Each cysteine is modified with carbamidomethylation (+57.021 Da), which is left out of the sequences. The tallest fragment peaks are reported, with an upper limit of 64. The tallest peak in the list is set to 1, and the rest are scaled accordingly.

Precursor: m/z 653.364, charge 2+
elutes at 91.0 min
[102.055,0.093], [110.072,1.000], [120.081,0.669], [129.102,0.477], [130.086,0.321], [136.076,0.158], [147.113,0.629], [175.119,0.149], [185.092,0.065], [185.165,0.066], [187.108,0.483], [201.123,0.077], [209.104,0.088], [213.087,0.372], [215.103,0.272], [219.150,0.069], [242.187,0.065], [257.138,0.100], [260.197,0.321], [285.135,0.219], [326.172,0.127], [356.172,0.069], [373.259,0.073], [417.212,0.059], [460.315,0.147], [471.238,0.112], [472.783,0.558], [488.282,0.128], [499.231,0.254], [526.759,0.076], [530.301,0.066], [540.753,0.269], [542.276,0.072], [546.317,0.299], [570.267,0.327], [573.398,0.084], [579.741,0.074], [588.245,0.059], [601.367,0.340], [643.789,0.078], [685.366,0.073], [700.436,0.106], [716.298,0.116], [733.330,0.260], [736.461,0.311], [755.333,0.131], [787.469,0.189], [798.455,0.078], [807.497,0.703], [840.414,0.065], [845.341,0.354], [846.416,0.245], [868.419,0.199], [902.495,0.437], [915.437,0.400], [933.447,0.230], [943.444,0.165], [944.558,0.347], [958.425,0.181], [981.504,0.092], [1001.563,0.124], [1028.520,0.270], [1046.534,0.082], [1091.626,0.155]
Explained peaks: 147.113 (y1+); 260.197 (y2+); 460.315 (y4+); 573.398 (y5+); 736.461 (y6+); 807.497 (y7+); 944.558 (y8+); 472.783 (y8++); 1091.626 (y9+); 546.317 (y9++); 215.103 (b2+); 499.231 (b4+); 570.267 (b5+); 733.330 (b6+); 846.416 (b7+); 933.447 (b8+); 1046.534 (b9+); 129.102 (y1-H2O+); 130.086 (y1-NH3+); 242.187 (y2-H2O+); 915.437 (b8-H2O+); 1028.520 (b9-H2O+); 187.108 (a2+); 471.238 (a4+); 542.276 (a5+); 201.123 (int. LS); 209.104 (int. HA); 257.138 (int. FH-CO); 285.135 (int. FH); 356.172 (int. FHA); 110.072 (imm(H)); 120.081 (imm(F)); 136.076 (imm(Y))
Match: DVFHAYLSLLK, 0.99
Matched intensity: 69%
Bond coverage: 9 of 10
Protein's organism: Homo sapiens
Neutral mass: 1304.713 Da
Peptide ends: one end was not made by the enzyme
Order not shown by the fragments: D1-V2

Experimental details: The sample material stems from Homo sapiens. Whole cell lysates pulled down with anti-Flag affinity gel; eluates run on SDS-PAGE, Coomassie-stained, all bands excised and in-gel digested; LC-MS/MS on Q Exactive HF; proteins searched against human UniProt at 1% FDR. Conditions of this sample: material: cells; extract: anti-Flag immunoprecipitation. Protease used: trypsin. Setup: Q Exactive HF, HCD.